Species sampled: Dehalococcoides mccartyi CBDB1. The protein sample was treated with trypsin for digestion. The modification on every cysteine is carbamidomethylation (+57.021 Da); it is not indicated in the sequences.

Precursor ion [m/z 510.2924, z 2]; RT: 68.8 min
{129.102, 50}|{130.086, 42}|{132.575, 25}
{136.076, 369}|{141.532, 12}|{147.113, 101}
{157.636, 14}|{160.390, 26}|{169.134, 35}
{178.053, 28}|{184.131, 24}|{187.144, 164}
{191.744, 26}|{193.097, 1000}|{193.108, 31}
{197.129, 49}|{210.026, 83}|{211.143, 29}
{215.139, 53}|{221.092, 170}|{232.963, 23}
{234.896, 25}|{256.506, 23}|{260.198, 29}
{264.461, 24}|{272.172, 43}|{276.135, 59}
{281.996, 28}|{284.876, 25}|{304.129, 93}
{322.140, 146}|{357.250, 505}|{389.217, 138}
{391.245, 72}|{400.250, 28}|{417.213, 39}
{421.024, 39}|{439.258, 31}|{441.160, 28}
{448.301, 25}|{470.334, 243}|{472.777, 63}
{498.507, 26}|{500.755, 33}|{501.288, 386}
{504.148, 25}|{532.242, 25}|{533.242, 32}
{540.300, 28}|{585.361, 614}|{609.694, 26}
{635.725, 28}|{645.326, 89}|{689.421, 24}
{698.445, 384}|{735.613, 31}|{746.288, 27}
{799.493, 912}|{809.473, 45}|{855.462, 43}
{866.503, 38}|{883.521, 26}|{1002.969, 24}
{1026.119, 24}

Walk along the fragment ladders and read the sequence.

A neutral mass of 1018.570 Da follows from the precursor at m/z 510.2924 with charge 2+.

y ladder (C-terminus first), start = water + proton (19.018):
y1 147.113: +128.095 = K
y2 260.198: +113.085 = L/I
y3 357.250: +97.052 = P
y4 470.334: +113.084 = L/I
y5 585.361: +115.027 = D
y6 698.445: +113.084 = L/I
y7 799.493: +101.048 = T
Intact peptide (MH+) less the final y ion: 220.08 = a mass that would fit G + Y

For the b series, read from the N-terminus and start from a proton (1.007):
b2 221.092: +220.085 = a mass that would fit G + Y
b3 322.140: +101.048 = T

Combined: [220.085]TLDLPLK. These steps give only the mass of each gap. L stands for leucine or isoleucine, which have the same mass.

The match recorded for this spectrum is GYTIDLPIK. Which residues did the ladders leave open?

GY accounts for the 220.085 gap (calc. 220.085).
Whole peptide: calculated 1018.570 Da, measured 1018.570.

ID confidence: almost certain
Fragment assignments:
129.102	y1-H2O
130.086	y1-NH3
136.076	imm(Y)
147.113	y1
187.144	int. TI-CO
193.097	a2
197.129	int. TI-H2O
211.143	int. LP
215.139	int. TI
221.092	b2
260.198	y2
304.129	b3-H2O
322.140	b3
357.250	y3
391.245	y7-H2O++
400.250	y7++
417.213	b4-H2O
439.258	int. IDLP
470.334	y4
472.777	y8-H2O++
501.288	precursor-H2O++
532.242	b5-H2O
585.361	y5
645.326	b6-H2O
698.445	y6
799.493	y7
855.462	b8-H2O